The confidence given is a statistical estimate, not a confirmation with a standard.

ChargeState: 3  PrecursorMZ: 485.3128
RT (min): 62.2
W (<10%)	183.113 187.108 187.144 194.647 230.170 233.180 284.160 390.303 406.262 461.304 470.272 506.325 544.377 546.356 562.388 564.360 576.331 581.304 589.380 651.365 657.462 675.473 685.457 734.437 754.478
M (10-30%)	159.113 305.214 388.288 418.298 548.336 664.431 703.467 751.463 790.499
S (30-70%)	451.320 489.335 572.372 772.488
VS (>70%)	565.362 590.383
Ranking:
- (tmtpro)-LATISVNK(tmtpro), probability 99%
Modified residues: a TMTpro tag on the N-terminus and a TMTpro tag on K8; Formula: C53[13C]14H118N12[15N]4O18; Intensity explained: 85%; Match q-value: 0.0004; Taxon: Rattus norvegicus; Precursor neutral mass: 1452.917 Da; Order not shown by the fragments: none
Explained peaks: int. SV-28 159.113 | int. SV 187.108 | tag ion 305.214 | a1 390.303 | b1 418.298 | y1 451.320 | b2 489.335 | y2-17 548.336 | a3 562.388 | y2 565.362 | b3-18 572.372 | b3 590.383 | y3 664.431 | a4 675.473 | b4-18 685.457 | b4 703.467 | y4-17 734.437 | y4 751.463 | b5-18 772.488 | b5 790.499

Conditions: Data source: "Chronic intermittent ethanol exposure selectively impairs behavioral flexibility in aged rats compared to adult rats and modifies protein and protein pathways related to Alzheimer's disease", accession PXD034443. The sample under study is from Rattus norvegicus. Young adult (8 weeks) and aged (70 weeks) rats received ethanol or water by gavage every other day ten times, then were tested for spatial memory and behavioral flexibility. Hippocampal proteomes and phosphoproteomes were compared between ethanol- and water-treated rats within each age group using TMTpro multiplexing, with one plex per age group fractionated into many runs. Proteolysis: trypsin. The instrument used was Q Exactive HF.